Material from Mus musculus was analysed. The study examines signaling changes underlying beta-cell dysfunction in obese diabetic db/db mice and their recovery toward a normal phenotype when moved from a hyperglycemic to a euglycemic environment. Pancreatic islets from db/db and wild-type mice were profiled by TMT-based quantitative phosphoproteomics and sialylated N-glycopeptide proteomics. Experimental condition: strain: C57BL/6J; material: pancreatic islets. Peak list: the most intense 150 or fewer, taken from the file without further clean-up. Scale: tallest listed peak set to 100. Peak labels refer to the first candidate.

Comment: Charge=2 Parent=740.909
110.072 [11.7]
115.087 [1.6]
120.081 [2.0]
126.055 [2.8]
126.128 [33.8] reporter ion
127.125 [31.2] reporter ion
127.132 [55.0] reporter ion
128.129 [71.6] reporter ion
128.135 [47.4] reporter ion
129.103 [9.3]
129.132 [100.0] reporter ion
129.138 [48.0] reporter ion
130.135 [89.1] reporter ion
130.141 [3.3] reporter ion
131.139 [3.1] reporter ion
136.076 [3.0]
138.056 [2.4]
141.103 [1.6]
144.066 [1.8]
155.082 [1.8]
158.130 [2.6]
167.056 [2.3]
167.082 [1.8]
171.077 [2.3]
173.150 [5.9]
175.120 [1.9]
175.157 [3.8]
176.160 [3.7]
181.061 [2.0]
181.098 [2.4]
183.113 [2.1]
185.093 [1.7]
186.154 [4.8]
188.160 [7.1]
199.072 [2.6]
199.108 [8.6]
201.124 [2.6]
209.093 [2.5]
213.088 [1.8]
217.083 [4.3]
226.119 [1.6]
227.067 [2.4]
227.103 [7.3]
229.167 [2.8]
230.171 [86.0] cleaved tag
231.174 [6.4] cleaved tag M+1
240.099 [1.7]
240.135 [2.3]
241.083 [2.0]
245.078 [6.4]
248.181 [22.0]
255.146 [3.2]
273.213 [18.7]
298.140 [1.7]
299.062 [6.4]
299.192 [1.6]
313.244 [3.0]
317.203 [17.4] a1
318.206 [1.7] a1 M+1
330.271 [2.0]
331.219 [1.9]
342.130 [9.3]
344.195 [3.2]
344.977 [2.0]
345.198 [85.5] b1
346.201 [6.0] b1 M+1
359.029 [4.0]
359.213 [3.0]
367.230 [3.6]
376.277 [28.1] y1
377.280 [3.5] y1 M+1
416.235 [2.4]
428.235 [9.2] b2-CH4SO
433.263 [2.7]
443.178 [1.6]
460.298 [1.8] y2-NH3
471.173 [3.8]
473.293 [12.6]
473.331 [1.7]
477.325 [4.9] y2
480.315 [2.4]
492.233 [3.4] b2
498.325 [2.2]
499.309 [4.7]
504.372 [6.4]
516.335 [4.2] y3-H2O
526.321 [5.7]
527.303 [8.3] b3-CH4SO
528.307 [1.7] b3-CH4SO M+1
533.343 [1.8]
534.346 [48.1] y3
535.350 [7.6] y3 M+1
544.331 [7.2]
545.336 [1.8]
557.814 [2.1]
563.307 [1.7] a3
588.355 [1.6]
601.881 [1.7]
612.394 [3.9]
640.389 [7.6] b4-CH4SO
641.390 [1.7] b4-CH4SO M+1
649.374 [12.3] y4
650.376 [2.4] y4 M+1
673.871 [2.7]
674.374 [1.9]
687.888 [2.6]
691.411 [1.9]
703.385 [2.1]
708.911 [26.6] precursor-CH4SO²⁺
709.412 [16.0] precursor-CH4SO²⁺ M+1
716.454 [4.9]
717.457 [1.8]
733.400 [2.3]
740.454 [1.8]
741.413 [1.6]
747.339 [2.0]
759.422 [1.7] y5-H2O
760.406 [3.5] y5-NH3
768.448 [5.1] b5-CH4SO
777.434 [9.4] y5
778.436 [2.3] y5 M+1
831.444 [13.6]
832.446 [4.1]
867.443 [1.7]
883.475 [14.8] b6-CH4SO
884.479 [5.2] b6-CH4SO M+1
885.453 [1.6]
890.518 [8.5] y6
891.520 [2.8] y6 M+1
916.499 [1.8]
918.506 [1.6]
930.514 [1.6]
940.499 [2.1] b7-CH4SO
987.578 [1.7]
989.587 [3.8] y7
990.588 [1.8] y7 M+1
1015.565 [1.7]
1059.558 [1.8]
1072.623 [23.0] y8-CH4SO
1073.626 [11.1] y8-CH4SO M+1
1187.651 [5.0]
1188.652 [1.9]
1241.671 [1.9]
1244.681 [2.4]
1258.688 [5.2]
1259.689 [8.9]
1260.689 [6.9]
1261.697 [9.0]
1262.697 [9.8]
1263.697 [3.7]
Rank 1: [+229.1629]-N[+0.9840]M[+15.9949]VLQN[+0.9840]GTK[+229.1629] (99%)
Mods: a TMT 6/10/11-plex tag on the N-terminus, deamidation on N1, oxidation on M2, deamidation on N6 and a TMT 6/10/11-plex tag on K9
Molecular formula: C57[13C]8H111N13[15N]2O21S
Monoisotopic mass: 1479.8009 Da
Bond coverage: 8 of 8
Neutral mass: 1479.803 Da